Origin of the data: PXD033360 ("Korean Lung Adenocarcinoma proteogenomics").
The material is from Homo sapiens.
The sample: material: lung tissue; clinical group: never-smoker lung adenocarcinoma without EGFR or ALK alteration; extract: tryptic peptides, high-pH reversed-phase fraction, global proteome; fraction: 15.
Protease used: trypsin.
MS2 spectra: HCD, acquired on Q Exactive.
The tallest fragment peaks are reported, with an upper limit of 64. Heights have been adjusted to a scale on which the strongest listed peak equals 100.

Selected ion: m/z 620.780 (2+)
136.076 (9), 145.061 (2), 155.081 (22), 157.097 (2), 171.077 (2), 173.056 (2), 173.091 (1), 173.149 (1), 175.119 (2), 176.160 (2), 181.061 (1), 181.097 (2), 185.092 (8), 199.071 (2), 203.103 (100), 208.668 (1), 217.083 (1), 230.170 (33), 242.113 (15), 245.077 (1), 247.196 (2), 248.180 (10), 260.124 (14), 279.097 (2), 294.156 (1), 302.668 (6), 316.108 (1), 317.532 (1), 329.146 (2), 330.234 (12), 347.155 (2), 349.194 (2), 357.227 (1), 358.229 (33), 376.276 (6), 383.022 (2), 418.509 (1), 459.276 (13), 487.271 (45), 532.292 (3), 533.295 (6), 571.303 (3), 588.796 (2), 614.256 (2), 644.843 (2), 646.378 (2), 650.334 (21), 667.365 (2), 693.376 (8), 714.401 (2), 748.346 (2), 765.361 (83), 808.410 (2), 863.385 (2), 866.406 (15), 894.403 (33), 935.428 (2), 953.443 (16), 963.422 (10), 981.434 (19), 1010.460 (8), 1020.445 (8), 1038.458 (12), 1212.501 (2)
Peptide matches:
#1 [TMT6plex]-QEYDESGPS, probability 99%
Elemental formula: C49[13C]4H78N11[15N]O22; Calculated monoisotopic mass: 1239.5458 Da; Intensity explained: 86%; Bonds covered: 7 of 8; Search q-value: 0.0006; Observed mass: 1239.545 Da; Termini: one end was not made by the enzyme; Order taken from the database: P8-S9
Fragment assignments: 203.103 is y2 | 765.361 is b4 | 487.271 is b2 | 230.170 is whole tag | 894.403 is b5 | 358.229 is b1 | 155.081 is internal GP | 650.334 is b3 | 981.434 is b6 | 953.443 is a6 | 242.113 is y3-H2O | 866.406 is a5 | 260.124 is y3 | 459.276 is a2 | 330.234 is a1 | 1038.458 is b7 | 963.422 is b6-H2O | 136.076 is imm(Y) | 185.092 is y2-H2O | 1020.445 is b7-H2O | 1010.460 is a7 | 199.071 is internal ES-H2O | 329.146 is y4-H2O | 279.097 is internal YD | 145.061 is internal SG | 347.155 is y4 | 245.077 is internal DE | 217.083 is internal ES